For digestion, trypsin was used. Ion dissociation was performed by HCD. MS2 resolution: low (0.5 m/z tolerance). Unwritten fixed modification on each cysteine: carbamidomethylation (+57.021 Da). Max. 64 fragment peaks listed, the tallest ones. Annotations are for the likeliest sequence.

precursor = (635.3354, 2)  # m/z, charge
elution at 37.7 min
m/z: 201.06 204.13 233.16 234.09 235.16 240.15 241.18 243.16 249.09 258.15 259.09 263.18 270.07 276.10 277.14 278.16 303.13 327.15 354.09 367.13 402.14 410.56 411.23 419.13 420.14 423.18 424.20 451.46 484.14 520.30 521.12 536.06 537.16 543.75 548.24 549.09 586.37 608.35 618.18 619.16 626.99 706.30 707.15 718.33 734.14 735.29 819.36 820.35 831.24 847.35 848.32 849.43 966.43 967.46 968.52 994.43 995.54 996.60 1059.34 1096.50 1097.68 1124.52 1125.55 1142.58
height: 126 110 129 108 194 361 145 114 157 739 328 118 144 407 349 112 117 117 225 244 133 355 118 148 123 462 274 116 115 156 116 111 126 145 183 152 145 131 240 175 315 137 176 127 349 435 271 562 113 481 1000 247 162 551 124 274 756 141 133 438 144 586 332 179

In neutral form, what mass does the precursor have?
1268.656 Da = 2 × (m/z − 1.00728).

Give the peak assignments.
y2 +EK = 276.10 | y3 +F = 423.18 | b2 +VY = 263.18 | b3 +R = 419.13 | b4 +E = 548.24 | b5 +W = 734.14 | b6 +L = 847.35 | b7 +F = 994.43 | b3-NH3 = 402.14 | a2 = 235.16 | a5 = 706.30 | a6 = 819.36 | a7 = 966.43

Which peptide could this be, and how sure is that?
  VYREWLFEK (high)

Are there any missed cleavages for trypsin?
Yes: after R3 (1 in all).

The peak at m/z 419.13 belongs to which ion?
Identity of m/z 419.13: b3 - the first 3 residues (VYR), charge 1+.

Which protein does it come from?
Toxin YokI (yokI, O31998), residues 512 to 520.

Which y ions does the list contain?
y2 and y3.